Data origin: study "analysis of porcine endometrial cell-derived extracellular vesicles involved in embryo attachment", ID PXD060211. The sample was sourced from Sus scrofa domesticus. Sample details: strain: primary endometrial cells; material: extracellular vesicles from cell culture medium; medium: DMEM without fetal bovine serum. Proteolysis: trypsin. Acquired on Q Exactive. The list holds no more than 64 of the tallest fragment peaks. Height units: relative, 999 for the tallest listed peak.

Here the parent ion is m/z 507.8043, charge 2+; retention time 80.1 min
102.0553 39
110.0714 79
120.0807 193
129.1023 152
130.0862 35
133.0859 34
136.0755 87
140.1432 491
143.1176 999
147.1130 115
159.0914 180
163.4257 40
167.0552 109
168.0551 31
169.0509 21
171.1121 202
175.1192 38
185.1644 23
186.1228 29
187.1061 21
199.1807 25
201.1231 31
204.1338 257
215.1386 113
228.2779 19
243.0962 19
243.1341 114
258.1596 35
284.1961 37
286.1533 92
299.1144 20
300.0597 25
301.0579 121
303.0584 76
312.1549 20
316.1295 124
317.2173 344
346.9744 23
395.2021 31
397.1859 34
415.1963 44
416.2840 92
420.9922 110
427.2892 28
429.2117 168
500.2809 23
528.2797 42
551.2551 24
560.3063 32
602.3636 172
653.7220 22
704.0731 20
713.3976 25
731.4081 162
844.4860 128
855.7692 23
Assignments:
143.12: a2
317.22: y3
204.13: y2
171.11: b2
159.09: imm W
602.36: y5
429.21: LEW internal
731.41: y6
129.10: y1-H2O
844.49: y7
316.13: EW internal
147.11: y1
243.13: LE internal
215.14: LE-CO internal
286.15: WV internal
416.28: y4
415.20: EWV internal
528.28: LEWV internal
102.06: imm E
284.20: b3
130.09: y1-NH3
258.16: WV-CO internal
397.19: EWV-H2O internal
186.12: y2-H2O
713.40: y6-H2O
187.11: y2-NH3
Potential peptides: {"GILEWVLGK": 0.99}
Molecular formula: C49H79N11O12
Calculated mass: 1013.5910 Da
Matched intensity: 67%
Bonds covered: 7 of 8
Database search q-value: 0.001
Measured neutral mass: 1013.594 Da
Stretches of unproven order: G1-I2